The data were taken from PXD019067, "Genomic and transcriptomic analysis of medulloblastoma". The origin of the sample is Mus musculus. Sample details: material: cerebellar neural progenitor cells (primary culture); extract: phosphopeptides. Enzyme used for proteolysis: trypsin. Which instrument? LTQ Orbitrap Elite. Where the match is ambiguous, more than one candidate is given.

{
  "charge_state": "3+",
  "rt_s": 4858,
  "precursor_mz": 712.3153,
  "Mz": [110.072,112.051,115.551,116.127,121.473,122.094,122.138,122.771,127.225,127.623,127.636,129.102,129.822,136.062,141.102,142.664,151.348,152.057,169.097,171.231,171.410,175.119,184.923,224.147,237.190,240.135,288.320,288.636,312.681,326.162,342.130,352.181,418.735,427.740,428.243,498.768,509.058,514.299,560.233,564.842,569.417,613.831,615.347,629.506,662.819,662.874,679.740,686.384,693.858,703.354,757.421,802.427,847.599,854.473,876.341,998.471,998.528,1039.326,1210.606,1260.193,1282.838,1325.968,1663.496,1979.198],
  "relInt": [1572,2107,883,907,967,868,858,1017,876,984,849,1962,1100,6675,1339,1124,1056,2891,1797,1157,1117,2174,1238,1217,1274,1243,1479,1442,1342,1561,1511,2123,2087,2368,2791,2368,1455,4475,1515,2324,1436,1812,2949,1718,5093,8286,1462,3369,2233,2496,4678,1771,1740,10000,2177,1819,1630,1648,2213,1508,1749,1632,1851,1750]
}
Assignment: GNKS[Phospho]PS[Phospho]PPPDGSPAATPEIR (fairly confident)
Modifications: phosphorylation on S4 and phosphorylation on S6
Bond coverage: 8 of 19
Protein match: Myc box-dependent-interacting protein 1 (Bin1, O08539)
Location: 293-312
Measured neutral mass: 2133.924 Da
Order taken from the database: G1-P8, P9-D10, G11-S12, P17-I19
Peak assignments: 175.119 [y1 +R]; 514.299 [y4 +PEI]; 615.347 [y5 +T]; 686.384 [y6 +A]; 757.421 [y7 +A]; 854.473 [y8 +P]; 427.740 [y8^2]; 998.528 [y10 +GS]; 1210.606 [y12 +PD]; 418.735 [y8-18^2]; 693.858 [y14-18^2]; 240.135 [internal PAA]